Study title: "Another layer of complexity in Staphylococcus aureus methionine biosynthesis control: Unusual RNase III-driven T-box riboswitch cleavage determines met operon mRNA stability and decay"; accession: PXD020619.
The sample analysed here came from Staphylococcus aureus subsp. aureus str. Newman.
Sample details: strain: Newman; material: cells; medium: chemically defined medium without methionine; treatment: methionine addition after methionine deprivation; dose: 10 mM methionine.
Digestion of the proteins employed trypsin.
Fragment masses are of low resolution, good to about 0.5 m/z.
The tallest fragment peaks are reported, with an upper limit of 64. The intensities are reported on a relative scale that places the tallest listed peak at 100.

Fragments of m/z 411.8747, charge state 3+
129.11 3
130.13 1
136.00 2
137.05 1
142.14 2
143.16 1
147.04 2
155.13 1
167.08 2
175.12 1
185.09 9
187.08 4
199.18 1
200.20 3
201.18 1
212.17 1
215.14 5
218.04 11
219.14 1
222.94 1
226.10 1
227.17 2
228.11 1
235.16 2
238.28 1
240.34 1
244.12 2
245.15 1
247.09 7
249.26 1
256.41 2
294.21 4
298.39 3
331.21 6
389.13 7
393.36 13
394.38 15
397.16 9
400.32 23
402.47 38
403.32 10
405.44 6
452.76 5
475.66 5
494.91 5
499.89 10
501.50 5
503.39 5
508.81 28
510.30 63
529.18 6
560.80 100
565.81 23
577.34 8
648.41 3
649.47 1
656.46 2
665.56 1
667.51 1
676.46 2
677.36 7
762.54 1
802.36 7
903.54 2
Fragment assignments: y1 147.04; y2 218.04; y5 648.41; y7^2 452.76; y8^2 510.30; y9^2 560.80; b2 215.14; b8^2 508.81; y1-H2O 129.11; y2-H2O 200.20; b8-H2O^2 499.89; a2 187.08; y5 iso1 649.47
Sequence: ITDKQWEDAK 0.99
PTMs: none
Precursor mass error: -1.2 ppm
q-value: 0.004
Measured neutral mass: 1232.602 Da